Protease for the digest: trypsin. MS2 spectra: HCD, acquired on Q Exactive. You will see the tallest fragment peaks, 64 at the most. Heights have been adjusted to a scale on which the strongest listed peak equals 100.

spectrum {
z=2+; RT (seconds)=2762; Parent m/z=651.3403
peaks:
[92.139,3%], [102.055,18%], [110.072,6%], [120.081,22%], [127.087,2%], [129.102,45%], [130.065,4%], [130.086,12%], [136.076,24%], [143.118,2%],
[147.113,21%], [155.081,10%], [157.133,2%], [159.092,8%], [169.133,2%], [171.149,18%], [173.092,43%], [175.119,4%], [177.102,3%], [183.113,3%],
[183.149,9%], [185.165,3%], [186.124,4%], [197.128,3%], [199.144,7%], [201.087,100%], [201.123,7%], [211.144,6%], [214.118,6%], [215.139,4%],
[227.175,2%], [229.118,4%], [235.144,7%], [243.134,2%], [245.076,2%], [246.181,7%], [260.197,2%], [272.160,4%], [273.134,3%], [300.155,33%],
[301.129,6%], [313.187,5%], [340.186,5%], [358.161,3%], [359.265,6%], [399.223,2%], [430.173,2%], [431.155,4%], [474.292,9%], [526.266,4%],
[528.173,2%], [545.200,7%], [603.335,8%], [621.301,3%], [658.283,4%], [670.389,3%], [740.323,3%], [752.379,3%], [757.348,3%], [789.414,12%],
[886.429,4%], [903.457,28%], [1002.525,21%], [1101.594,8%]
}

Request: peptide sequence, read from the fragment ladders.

Precursor (2+) at m/z 651.3403: neutral mass 1300.666 Da.

y series from the C-terminal end, starting value H2O + H+ (19.018):
y1 147.113: +128.095 = K
y2 246.181: +99.068 = V
y3 359.265: +113.084 = L/I
y4 474.292: +115.027 = D
y5 603.335: +129.043 = a gap consistent with E
y6 789.414: +186.079 = W
y7 903.457: +114.043 = N
y8 1002.525: +99.068 = V
y9 1101.594: +99.069 = V
From the last y ion to the whole peptide (MH+): 200.08 = a mass that would fit A + E

b-ion ladder, read starting at the N-terminus, from a single proton (1.007):
b2 201.087: +200.080 = a mass that would fit A + E
b3 300.155: +99.068 = V
b4 399.223: +99.068 = V

From these steps alone: [200.080]VVNW[129.043]DLVK. Read L as L or I.

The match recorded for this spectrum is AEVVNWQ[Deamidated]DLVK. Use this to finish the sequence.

200.080: AE, 200.080 by calculation
129.043: Q[Deamidated], 129.043 by calculation
Its calculated mass is 1300.666 Da, and the precursor gives 1300.666.

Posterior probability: 99%
Annotated peaks:
147.113  y1
246.181  y2
359.265  y3
474.292  y4
603.335  y5
789.414  y6
903.457  y7
1002.525  y8
1101.594  y9
201.087  b2
300.155  b3
399.223  b4
129.102  y1-18
130.086  y1-17
886.429  y7-17
173.092  a2
272.160  a3
171.149  internal VV-28
186.124  internal VN-28
199.144  internal VV
201.123  internal EV-28
214.118  internal VN
229.118  internal EV
245.076  internal Q[Deamidated]D
273.134  internal NW-28
301.129  internal NW
313.187  internal VVN
358.161  internal Q[Deamidated]DL
430.173  internal NWQ[Deamidated]
431.155  internal WQ[Deamidated]D
545.200  internal NWQ[Deamidated]D
102.055  imm(E)
159.092  imm(W)